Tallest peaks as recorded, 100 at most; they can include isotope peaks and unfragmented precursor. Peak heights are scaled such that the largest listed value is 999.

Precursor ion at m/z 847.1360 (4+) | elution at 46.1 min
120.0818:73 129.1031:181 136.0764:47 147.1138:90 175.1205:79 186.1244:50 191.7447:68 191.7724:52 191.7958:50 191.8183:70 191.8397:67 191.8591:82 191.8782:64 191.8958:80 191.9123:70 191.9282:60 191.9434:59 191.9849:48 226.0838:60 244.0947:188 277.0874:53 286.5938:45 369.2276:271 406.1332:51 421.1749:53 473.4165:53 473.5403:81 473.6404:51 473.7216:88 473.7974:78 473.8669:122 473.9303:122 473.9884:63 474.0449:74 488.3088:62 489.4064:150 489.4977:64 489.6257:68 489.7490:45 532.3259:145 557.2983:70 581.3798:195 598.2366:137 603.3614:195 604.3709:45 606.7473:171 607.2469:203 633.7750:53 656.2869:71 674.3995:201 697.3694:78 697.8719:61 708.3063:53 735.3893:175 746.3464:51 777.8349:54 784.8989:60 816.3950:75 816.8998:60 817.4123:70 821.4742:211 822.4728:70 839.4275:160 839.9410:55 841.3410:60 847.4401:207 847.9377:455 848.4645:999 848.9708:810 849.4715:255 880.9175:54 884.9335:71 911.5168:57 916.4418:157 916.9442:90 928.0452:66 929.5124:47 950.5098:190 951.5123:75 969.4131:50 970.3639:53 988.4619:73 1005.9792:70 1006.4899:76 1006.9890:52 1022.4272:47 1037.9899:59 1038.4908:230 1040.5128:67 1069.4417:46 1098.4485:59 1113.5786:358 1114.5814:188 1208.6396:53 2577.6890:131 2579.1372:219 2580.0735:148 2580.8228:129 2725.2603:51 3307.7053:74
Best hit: SKDHEEDQENVNEAEM[Oxidation]EEIYEFAATQRK (firm, 99%)
Formula: C140H213N39O57S
Monoisotopic mass: 3384.4688 Da
Precursor mass error: +13.6 ppm
Cleavages seen: 15 of 27
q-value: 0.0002
Protein match: Structure-specific endonuclease subunit SLX4 (SLX4, Q8IY92)
Identified fragments: 120.08: immonium F; 129.10: y(1)-H2O; 136.08: immonium Y; 147.11: y(1); 406.13: internal-EM[Oxidation]E; 421.17: b(7)²⁺; 532.33: y(4); 557.30: y(9)²⁺; 598.24: b(10)-NH3²⁺; 603.36: y(5); 606.75: b(10)²⁺; 607.25: b(10)²⁺ 13C; 656.29: b(11)²⁺; 674.40: y(6); 708.31: b(6)-H2O; 777.83: b(13)²⁺; 816.40: y(13)²⁺; 816.90: y(13)²⁺ 13C; 821.47: y(7); 822.47: y(7) 13C; 841.34: b(7); 880.92: y(14)²⁺; 916.44: y(15)²⁺; 916.94: y(15)²⁺ 13C; 950.51: y(8); 951.51: y(8) 13C; 969.41: b(8); 1005.98: y(17)-CH4SO²⁺; 1006.49: y(17)-CH4SO²⁺ 13C; 1006.99: y(17)-CH4SO²⁺ 13C2; 1037.99: y(17)²⁺; 1098.45: b(9); 1113.58: y(9); 1114.58: y(9) 13C; 1208.64: y(10)-H2O; 2725.26: y(23)-CH4SO

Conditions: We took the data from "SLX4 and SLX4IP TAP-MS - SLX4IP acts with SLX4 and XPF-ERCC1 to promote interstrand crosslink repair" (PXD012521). The material is from Homo sapiens. The sample: strain: HEK293T; material: cells; treatment: untreated; extract: tandem affinity purification (streptavidin and S-protein beads). The peptides result from digestion with trypsin. Acquisition details: instrument Q Exactive, fragmentation HCD.